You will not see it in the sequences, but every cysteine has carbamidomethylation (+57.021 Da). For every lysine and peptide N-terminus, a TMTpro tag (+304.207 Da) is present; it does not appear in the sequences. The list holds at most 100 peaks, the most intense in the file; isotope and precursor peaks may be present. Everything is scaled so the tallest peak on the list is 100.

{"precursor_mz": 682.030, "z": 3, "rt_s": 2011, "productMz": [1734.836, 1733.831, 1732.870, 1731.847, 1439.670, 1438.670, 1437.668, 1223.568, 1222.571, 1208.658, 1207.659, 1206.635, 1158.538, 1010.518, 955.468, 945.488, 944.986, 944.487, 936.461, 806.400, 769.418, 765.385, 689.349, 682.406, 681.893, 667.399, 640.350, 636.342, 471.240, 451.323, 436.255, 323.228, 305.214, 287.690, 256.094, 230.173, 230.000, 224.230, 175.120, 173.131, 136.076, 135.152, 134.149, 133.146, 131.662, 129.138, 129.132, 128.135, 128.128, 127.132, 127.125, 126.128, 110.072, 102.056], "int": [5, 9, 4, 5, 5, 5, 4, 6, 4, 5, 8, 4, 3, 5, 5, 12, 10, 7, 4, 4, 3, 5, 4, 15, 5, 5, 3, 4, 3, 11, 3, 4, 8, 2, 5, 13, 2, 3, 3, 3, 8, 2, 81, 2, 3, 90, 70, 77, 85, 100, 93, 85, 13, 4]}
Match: MAEELRPMDTDK
Assignment confidence: 99%
Modified residues: only the fixed ones
Calculated mass: 2043.0626 Da
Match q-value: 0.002
From protein: Protein O-GlcNAcase (Oga, Q9EQQ9)
Residues: 492-503
Taxon: Mus musculus
Assignments: imm(E) at 102.06; reporter ion at 126.13; reporter ion at 127.13; reporter ion at 127.13; reporter ion at 128.13; reporter ion at 128.14; reporter ion at 129.13; reporter ion at 129.14; reporter ion at 133.15; reporter ion at 134.15; reporter ion at 135.15; tag ion at 305.21; b(1) at 436.26; y(1) at 451.32; b(3) at 636.34; y(8)++ at 640.35; y(3) at 667.40; b(9)++ at 689.35; b(4) at 765.39; y(6) at 1010.52

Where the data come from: The specimen is from Mus musculus. Recorded for this sample: material: medial prefrontal cortex. Cleaved with trypsin. Run on Orbitrap Fusion Lumos.